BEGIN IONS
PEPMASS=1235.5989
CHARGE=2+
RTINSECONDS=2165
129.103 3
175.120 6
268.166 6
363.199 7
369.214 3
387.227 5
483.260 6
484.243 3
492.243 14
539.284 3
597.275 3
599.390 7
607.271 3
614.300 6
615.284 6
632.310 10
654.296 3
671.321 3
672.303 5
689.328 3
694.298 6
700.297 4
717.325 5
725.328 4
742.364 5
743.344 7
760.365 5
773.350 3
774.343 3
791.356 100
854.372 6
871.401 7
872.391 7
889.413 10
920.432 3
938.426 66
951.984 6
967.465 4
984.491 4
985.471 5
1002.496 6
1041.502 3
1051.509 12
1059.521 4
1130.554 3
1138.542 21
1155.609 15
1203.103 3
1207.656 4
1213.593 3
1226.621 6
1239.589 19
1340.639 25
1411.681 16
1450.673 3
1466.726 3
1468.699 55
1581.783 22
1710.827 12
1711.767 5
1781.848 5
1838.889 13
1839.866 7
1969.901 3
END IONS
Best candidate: ATITNMGAELGATTSIFPSDESTR
Posterior probability: 0.99
Alternative assignments: none
Mods: none | Calculated mass: 2469.1693 Da | Matched intensity: 84% | Backbone bonds with an ion: 19 of 23 | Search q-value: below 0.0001 | Protein: Aconitate hydratase A (DVU_1064, Q72D65) | Residues whose order the peaks leave open: A1-T4, S22-T23
Fragment assignments: y1 at 175.12; y3 at 363.20; y4 at 492.24; y5 at 607.27; y6 at 694.30; y7 at 791.36; y8 at 938.43; y9 at 1051.51; y10 at 1138.54; y11 at 1239.59; y12 at 1340.64; y13 at 1411.68; y14 at 1468.70; y15 at 1581.78; y16 at 1710.83; y17 at 1781.85; y18 at 1838.89; y19(2+) at 985.47; b4 at 387.23; b6 at 632.31; b7 at 689.33; b8 at 760.37; b9 at 889.41; b10 at 1002.50; b11 at 1059.52; b12 at 1130.55; y7-18 at 773.35; b3-18 at 268.17; b4-18 at 369.21; b5-18 at 483.26; b5-17 at 484.24; b6-18 at 614.30; b6-17 at 615.28; b7-18 at 671.32; b7-17 at 672.30; b8-18 at 742.36; b8-17 at 743.34; b9-18 at 871.40; b9-17 at 872.39; b10-18 at 984.49; b11-18 at 1041.50; b13-18 at 1213.59

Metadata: Organisms in this study: Nitratidesulfovibrio vulgaris str. Hildenborough and Methanococcus maripaludis S2. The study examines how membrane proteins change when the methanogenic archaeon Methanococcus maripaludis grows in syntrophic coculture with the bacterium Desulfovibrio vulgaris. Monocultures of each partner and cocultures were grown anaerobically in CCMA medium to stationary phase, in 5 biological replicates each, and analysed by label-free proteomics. Experimental condition: material: whole cells; medium: CCMA medium, anaerobic, 37 °C; time: stationary phase. Proteins were cut into peptides with trypsin. Note that the data were acquired on Orbitrap Exploris 480 with HCD fragmentation.